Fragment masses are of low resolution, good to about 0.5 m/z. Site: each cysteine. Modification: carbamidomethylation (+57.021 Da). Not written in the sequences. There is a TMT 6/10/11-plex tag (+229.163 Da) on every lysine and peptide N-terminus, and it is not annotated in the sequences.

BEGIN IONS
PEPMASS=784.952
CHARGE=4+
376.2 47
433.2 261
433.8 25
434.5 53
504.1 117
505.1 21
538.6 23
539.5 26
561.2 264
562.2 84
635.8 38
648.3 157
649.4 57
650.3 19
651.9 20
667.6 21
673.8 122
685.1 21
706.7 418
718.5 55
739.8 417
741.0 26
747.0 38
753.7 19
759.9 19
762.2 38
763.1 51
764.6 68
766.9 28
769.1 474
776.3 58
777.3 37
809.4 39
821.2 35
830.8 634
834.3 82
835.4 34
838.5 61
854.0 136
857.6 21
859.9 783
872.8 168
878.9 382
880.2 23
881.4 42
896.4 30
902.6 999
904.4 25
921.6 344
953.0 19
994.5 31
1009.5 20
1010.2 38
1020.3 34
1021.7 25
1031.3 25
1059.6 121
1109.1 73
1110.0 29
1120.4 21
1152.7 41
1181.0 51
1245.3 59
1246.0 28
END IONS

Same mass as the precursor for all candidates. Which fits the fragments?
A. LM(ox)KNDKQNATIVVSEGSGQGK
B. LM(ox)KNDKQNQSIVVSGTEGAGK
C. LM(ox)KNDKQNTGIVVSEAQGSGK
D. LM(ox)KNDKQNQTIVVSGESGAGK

(D)
Matching the b and y ions to the spectrum gives 12 for A, 13 for B, 14 for C and 29 for D.

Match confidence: 99%
Matched peaks:
y1: 376.2
y2: 433.2
y3: 504.1
y3+i: 505.1
y4: 561.2
y4+i: 562.2
y5: 648.3
y5+i: 649.4
b12^3: 706.7
b13^3: 739.8
b16^3: 830.8
y7: 834.3
y7+i: 835.4
b18^3: 878.9
b9^2: 902.6
y8-NH3: 904.4
y8: 921.6
y9: 1020.3
b5-NH3 or b12^2: 1059.6
b16^2: 1245.3